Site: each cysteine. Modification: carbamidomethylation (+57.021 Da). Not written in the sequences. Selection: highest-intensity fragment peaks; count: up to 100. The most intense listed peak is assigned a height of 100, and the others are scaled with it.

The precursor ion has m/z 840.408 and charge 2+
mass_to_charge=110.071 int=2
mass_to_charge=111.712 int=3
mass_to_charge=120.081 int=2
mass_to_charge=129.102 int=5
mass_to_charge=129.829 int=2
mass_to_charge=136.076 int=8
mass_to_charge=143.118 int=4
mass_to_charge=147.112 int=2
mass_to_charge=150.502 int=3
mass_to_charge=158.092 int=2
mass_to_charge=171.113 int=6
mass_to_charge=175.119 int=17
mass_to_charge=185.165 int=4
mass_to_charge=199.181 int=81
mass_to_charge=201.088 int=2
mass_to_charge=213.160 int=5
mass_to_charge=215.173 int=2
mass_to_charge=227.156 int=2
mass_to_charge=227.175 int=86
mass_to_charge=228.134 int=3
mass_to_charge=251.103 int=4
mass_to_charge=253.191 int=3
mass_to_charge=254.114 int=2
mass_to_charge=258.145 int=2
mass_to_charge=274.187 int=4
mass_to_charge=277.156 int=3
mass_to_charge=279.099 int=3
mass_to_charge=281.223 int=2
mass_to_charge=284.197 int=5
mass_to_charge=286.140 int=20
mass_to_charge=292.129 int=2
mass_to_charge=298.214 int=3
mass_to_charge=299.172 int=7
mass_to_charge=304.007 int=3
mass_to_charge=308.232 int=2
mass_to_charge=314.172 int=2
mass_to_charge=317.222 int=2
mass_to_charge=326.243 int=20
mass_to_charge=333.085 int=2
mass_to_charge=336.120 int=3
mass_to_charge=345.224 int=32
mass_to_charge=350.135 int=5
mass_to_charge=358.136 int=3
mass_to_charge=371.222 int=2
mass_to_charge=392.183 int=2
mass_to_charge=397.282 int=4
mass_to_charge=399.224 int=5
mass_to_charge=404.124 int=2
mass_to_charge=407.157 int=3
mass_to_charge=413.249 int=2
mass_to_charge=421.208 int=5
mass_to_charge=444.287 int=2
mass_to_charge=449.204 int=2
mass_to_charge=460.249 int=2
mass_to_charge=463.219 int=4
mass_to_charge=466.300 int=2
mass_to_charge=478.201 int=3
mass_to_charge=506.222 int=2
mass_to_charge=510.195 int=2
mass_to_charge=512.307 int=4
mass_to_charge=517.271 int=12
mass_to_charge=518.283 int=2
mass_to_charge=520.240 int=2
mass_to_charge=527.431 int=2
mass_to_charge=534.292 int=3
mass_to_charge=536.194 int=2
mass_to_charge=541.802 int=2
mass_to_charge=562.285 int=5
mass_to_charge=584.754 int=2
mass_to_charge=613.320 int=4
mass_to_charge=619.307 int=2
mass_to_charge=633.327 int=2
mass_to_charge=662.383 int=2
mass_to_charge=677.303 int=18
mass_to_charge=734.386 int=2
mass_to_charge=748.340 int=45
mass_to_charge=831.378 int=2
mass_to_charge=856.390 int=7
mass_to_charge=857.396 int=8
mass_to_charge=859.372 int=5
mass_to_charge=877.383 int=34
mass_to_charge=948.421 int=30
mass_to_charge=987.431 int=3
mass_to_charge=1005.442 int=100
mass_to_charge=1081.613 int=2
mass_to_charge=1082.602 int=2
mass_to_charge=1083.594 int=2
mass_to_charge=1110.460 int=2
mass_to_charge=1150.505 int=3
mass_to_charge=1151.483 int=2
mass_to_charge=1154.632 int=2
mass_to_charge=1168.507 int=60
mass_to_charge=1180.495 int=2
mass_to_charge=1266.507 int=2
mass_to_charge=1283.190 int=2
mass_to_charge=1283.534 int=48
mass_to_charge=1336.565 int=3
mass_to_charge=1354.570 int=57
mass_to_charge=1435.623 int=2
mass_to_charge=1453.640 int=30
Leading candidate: LIVADYGAEACGDAVR (confident)
Modified residues: only the fixed ones
Calculated monoisotopic mass: 1678.7985 Da
Share of listed intensity explained: 85%
Source protein: Nitrogen fixation protein NifU (HCBAA847_0472, A0AAI8MLA6)
Residues: 44-59
Stretches of unproven order: none
Peak annotations:
imm(Y): 136.08
internal-VA-CO: 143.12
y1-NH3: 158.09
internal-VA: 171.11
y1: 175.12
internal-IV-CO: 185.17
a2: 199.18
internal-AE: 201.09
internal-IV: 213.16
b2: 227.18
internal-DY-CO: 251.10
y2: 274.19
internal-DY: 279.10
internal-IVA: 284.20
internal-VAD: 286.14
internal-YGA: 292.13
b3-H2O: 308.23
b3: 326.24
internal-CGD: 333.09
internal-DYG: 336.12
y3: 345.22
internal-ADY: 350.14
b4: 397.28
internal-IVAD: 399.22
internal-ACGD: 404.12
internal-ADYG: 407.16
internal-VADY: 449.20
y4: 460.25
b5: 512.31
y5: 517.27
y11 2+: 584.75
y6: 677.30
y7: 748.34
y8-H2O: 859.37
y8: 877.38
y9: 948.42
y10-H2O: 987.43
y10: 1005.44
y11-NH3: 1151.48
y11: 1168.51
y12-NH3: 1266.51
y12: 1283.53
y13-H2O: 1336.57
y13: 1354.57
y14-H2O: 1435.62
y14: 1453.64

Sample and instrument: The specimen is from Helicobacter cinaedi CCUG 18818 = ATCC BAA-847. Sample details: strain: ATCC BAA-847. Protease used: trypsin. The spectra were recorded on Q Exactive HF.